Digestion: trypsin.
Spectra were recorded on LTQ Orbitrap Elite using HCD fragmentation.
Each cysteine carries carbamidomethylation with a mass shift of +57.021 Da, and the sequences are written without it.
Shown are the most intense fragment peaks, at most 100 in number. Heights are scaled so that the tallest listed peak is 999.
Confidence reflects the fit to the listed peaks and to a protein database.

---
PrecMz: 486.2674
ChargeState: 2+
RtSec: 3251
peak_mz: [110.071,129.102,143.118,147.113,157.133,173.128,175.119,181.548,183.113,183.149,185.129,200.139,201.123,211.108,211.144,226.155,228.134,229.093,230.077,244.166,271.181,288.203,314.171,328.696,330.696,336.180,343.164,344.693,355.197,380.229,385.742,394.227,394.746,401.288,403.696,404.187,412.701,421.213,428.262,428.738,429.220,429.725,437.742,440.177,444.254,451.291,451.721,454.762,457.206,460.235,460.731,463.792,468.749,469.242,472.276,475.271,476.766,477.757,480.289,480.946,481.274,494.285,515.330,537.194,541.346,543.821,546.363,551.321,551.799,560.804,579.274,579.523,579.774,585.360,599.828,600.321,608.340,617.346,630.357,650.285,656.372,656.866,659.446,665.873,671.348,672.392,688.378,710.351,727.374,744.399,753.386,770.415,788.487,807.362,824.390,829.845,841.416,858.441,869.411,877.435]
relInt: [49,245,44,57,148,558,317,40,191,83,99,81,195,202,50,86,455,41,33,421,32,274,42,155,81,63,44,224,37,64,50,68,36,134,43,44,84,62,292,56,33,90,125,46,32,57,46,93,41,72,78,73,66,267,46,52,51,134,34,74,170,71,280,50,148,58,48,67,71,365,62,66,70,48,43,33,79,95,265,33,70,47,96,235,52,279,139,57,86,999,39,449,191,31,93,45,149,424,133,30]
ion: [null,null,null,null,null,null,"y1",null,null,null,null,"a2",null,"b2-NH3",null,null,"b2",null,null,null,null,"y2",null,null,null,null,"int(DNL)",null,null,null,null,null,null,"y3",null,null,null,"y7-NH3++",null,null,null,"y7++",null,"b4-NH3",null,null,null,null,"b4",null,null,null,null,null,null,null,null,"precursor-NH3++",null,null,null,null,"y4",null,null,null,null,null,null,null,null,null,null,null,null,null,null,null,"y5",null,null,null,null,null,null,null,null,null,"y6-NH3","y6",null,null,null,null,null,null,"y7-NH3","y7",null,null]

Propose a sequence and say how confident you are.
LNNDNLLR, 0.99

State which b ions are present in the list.
b2 and b4.